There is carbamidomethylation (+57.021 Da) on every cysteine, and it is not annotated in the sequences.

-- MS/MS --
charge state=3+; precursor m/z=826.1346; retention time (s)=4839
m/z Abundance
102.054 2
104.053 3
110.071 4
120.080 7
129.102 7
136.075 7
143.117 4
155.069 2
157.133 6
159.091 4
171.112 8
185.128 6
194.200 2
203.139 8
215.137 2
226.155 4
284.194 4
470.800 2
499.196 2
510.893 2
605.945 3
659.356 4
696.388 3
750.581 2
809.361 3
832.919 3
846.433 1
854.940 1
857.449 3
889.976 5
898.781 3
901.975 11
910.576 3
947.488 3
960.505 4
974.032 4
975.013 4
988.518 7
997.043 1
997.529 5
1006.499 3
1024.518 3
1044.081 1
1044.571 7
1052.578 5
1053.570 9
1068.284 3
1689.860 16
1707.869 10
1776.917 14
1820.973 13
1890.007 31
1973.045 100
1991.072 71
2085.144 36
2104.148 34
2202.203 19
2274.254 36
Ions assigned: 203.139 y2, 171.112 b2, 284.194 b3, 1776.917 b17, 1890.007 b18, 1991.072 b19, 2104.148 b20, 1052.578 b20^2, 2274.254 b22, 185.128 y2-18, 988.518 b10-18, 1973.045 b19-18, 1044.081 b20-17^2, 143.117 a2, 215.137 internal LT, 104.053 imm(M), 110.071 imm(H)
Candidates, best first:
1. AVLPQTAHSTSPMRSVLLTLVALA (highly likely)
Elemental formula: C110H190N30O32S; Monoisotopic mass: 2475.3883 Da; Precursor error: -2.6 ppm; Cleavages seen: 7 of 23; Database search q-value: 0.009; Observed mass: 2475.382 Da; Stretches of unproven order: A1-V2, P4-L17, V21-A22, L23-A24

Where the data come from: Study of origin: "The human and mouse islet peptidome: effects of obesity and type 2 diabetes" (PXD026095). The study's record names Homo sapiens and Mus musculus. Digestion: none; peptides measured without protease treatment. Spectrometer: Q Exactive.